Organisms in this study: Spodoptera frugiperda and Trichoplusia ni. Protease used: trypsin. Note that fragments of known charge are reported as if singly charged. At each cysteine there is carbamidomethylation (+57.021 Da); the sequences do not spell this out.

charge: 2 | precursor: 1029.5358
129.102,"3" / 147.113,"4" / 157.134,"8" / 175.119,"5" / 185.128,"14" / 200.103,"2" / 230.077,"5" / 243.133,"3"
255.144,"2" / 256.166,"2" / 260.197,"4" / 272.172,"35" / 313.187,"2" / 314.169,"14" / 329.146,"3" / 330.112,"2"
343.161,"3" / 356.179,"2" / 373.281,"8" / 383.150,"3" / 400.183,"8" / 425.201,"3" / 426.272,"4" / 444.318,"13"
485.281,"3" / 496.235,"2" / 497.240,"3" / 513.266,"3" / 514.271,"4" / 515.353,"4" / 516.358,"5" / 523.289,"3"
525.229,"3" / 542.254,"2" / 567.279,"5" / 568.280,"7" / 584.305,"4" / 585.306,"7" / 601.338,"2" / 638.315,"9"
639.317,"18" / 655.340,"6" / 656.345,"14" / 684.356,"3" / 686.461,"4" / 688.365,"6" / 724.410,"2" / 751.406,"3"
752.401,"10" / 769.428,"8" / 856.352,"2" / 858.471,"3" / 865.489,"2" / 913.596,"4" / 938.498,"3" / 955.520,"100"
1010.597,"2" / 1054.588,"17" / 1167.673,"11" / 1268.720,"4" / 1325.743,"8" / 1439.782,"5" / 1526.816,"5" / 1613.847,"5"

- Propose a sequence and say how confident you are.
  ALEMSSNGTLVPGLSTVEPR 0.90

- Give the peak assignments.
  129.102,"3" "unassigned" / 147.113,"4" "unassigned" / 157.134,"8" "a2" / 175.119,"5" "y1" / 185.128,"14" "b2" / 200.103,"2" "unassigned" / 230.077,"5" "unassigned" / 243.133,"3" "LE internal"
255.144,"2" "y2-NH3" / 256.166,"2" "unassigned" / 260.197,"4" "unassigned" / 272.172,"35" "y2" / 313.187,"2" "unassigned" / 314.169,"14" "b3" / 329.146,"3" "unassigned" / 330.112,"2" "unassigned"
343.161,"3" "unassigned" / 356.179,"2" "unassigned" / 373.281,"8" "unassigned" / 383.150,"3" "unassigned" / 400.183,"8" "unassigned" / 425.201,"3" "unassigned" / 426.272,"4" "unassigned" / 444.318,"13" "unassigned"
485.281,"3" "unassigned" / 496.235,"2" "unassigned" / 497.240,"3" "unassigned" / 513.266,"3" "unassigned" / 514.271,"4" "unassigned" / 515.353,"4" "unassigned" / 516.358,"5" "unassigned" / 523.289,"3" "unassigned"
525.229,"3" "unassigned" / 542.254,"2" "unassigned" / 567.279,"5" "unassigned" / 568.280,"7" "unassigned" / 584.305,"4" "y5-NH3" / 585.306,"7" "unassigned" / 601.338,"2" "unassigned" / 638.315,"9" "unassigned"
639.317,"18" "unassigned" / 655.340,"6" "unassigned" / 656.345,"14" "unassigned" / 684.356,"3" "unassigned" / 686.461,"4" "unassigned" / 688.365,"6" "y6" / 724.410,"2" "unassigned" / 751.406,"3" "unassigned"
752.401,"10" "unassigned" / 769.428,"8" "unassigned" / 856.352,"2" "unassigned" / 858.471,"3" "y8" / 865.489,"2" "unassigned" / 913.596,"4" "unassigned" / 938.498,"3" "y9-NH3" / 955.520,"100" "y9"
1010.597,"2" "unassigned" / 1054.588,"17" "y10" / 1167.673,"11" "y11" / 1268.720,"4" "y12" / 1325.743,"8" "y13" / 1439.782,"5" "y14" / 1526.816,"5" "y15" / 1613.847,"5" "y16"

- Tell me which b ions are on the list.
  b2 and b3.

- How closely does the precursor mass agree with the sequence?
  Theory gives m/z 1029.5304; the error is then +5.2 ppm.

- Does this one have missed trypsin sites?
  No site was missed.